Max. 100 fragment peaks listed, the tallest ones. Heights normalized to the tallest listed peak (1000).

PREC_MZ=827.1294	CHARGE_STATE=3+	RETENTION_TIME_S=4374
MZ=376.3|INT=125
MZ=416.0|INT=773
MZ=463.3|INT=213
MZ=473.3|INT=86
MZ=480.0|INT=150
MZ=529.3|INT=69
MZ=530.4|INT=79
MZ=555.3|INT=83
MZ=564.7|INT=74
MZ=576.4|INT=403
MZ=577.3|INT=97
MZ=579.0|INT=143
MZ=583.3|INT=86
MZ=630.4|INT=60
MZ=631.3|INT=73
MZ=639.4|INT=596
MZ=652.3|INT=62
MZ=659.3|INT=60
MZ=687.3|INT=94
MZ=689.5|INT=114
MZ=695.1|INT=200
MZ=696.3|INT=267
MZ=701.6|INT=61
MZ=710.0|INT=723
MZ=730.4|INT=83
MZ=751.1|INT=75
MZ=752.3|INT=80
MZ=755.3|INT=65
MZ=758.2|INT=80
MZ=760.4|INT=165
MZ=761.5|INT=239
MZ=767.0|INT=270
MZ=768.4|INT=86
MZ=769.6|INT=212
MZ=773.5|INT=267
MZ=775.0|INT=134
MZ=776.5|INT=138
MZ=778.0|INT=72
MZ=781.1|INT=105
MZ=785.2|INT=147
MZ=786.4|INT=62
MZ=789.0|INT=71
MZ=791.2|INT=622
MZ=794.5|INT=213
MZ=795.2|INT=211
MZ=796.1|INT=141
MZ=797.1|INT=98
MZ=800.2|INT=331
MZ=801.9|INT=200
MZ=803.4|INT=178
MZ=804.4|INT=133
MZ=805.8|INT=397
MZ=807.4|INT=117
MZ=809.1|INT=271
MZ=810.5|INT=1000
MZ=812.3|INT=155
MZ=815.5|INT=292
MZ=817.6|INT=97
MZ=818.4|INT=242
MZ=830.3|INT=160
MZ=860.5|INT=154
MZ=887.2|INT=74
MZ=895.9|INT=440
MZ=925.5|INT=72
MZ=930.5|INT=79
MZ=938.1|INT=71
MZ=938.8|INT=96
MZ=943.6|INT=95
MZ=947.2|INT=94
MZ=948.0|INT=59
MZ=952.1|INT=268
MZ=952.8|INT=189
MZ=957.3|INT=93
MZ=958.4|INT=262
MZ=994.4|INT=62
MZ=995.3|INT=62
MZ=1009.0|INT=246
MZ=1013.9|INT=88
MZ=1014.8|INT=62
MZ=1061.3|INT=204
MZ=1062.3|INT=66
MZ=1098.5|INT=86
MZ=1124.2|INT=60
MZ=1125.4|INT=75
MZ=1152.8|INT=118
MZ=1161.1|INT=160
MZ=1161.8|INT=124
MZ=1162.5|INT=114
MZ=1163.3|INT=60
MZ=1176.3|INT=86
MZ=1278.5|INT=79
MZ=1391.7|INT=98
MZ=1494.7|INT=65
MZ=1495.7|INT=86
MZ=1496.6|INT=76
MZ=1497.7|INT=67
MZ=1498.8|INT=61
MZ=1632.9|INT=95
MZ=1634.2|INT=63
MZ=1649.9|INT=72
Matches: {"[+229.1629]-K[+229.1629]QDQPTFDNSGNILSK[+229.1629]": "99%"}
Precursor mass error: -0.9 ppm; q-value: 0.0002; Source protein: Nesprin-2 (SYNE2, Q8WXH0); Protein positions: 677-692; Neutral mass: 2478.366 Da; Residues the ladder does not order: K1-D3, P5-T6
Assignments:
y(1): 376.3
b(3) 2+: 416.0
y(2): 463.3
b(4) 2+: 480.0
y(3): 576.4
y(3) 13C: 577.3
b(6) 2+: 579.0
b(7) 2+: 652.3
a(2): 687.3
y(4): 689.5
b(8) 2+: 710.0
y(12)-H2O 2+: 752.3
y(12) 2+: 761.5
b(9) 2+: 767.0
y(5)-NH3: 786.4
y(5): 803.4
b(10) 2+: 810.5
y(6): 860.5
b(12) 2+: 895.9
b(13)-H2O 2+: 943.6
y(15) 2+ or y(7): 947.2
b(4): 958.4
b(14) 2+: 1009.0
y(8): 1061.3
y(8) 13C: 1062.3
y(13): 1649.9

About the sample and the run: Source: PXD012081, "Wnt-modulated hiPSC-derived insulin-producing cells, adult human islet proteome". In terms of species, the sample is from Homo sapiens. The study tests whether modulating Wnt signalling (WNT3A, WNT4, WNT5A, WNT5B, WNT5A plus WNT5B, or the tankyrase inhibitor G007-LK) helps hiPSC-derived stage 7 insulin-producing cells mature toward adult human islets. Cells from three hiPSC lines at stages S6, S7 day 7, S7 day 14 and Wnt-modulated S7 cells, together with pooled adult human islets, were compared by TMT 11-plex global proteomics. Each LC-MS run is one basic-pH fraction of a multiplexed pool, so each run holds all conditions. Experimental condition: run type: fraction series; material: hiPSC-derived pancreatic endocrine cells and adult pancreatic islets (mixed in TMT pool); extract: basic pH reversed-phase peptide fraction. Proteolysis was carried out with trypsin. Peptides were fragmented with CID and the spectra were recorded on Orbitrap Fusion. Expect fragment mass errors of up to 0.5 m/z.